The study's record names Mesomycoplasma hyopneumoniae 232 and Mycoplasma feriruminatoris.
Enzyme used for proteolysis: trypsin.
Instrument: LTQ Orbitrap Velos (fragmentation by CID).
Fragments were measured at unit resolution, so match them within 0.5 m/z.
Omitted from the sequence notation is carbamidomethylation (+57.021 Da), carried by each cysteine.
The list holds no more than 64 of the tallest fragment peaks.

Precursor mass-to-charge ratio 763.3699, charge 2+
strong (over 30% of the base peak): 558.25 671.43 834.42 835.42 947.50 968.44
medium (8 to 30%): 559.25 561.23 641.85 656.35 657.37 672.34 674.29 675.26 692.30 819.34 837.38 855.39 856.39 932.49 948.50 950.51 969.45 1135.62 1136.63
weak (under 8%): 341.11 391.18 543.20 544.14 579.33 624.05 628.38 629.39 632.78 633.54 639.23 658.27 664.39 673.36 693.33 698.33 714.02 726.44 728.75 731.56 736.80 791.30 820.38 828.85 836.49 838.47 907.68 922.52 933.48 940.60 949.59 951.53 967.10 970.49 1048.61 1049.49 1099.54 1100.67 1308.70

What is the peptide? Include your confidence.
GWM[+15.9949]STLYLPNEAK (confidence 0.99)

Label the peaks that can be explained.
834.42 -> y(7) | 558.25 -> y(5) | 671.43 -> y(6) | 947.50 -> y(8) | 835.42 -> y(7) iso1 | 968.44 -> b(8) | 855.39 -> b(7) | 559.25 -> y(5) iso1 | 948.50 -> y(8) iso1 | 969.45 -> b(8) iso1 | 674.29 -> b(6)-18 | 950.51 -> b(8)-18 | 672.34 -> y(6) iso1 | 1135.62 -> y(10) | 692.30 -> b(6) | 837.38 -> b(7)-18 | 641.85 -> y(11)^2 | 856.39 -> b(7) iso1 | 1136.63 -> y(10) iso1 | 675.26 -> b(6)-18 iso1 | 561.23 -> b(5)-18 | 1048.61 -> y(9) | 951.53 -> b(8)-18 iso1 | 838.47 -> b(7)-18 iso1 | 1049.49 -> y(9) iso1 | 693.33 -> b(6) iso1 | 391.18 -> b(3) | 664.39 -> a(6) | 579.33 -> b(5) | 1308.70 -> b(11)